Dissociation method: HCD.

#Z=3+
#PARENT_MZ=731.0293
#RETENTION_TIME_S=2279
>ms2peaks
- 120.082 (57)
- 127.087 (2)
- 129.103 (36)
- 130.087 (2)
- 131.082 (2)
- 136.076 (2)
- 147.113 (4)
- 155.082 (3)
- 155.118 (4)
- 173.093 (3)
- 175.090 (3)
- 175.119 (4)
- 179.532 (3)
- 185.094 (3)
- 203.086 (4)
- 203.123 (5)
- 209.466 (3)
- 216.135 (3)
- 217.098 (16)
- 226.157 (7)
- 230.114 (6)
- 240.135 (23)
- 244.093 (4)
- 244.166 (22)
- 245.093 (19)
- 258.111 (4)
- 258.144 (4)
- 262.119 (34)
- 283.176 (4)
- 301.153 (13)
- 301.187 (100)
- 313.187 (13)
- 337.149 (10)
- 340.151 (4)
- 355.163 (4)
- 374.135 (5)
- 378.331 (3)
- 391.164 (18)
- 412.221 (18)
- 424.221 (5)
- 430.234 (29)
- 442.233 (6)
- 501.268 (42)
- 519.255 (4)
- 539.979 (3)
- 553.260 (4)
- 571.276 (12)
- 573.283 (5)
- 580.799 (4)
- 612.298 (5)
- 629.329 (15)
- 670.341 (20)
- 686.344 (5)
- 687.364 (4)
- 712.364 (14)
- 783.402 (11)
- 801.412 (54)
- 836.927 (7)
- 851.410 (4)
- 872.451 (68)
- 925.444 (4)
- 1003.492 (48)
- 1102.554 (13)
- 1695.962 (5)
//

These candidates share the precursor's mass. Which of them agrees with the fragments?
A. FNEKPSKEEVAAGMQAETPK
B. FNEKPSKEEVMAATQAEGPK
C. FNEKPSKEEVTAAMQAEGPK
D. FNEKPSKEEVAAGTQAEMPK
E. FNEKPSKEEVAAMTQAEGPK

B fits best.

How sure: very high, 99%
What each peak is: y3 at 301.19, y9 at 872.45, imm. F at 120.08, y8 at 801.41, y10 at 1003.49, y5 at 501.27, y1-H2O at 129.10, b2 at 262.12, y4 at 430.23, internal EK-H2O at 240.14, y2 at 244.17, internal PSKEEV at 670.34, b2-NH3 at 245.09, b3 at 391.16, y4-H2O at 412.22, y6 at 629.33, y7-H2O at 712.36, y11 at 1102.55, internal ATQ at 301.15, internal KPS at 313.19, internal PSKEE at 571.28, y8-H2O at 783.40, y16++ at 836.93, y2-H2O at 226.16, internal TQ at 230.11, internal EKPS at 442.23, b3-NH3 at 374.14, y6-NH3 at 612.30, internal EK at 258.14, y3-H2O at 283.18, internal AEGP at 355.16, internal NE at 244.09, internal MA at 203.09, b4 at 519.26, y1 at 147.11, internal AEG at 258.11, internal GP at 155.08, internal MA-CO at 175.09, internal SK at 216.14, internal PS at 185.09, internal AT at 173.09, internal GP-CO at 127.09, y1-NH3 at 130.09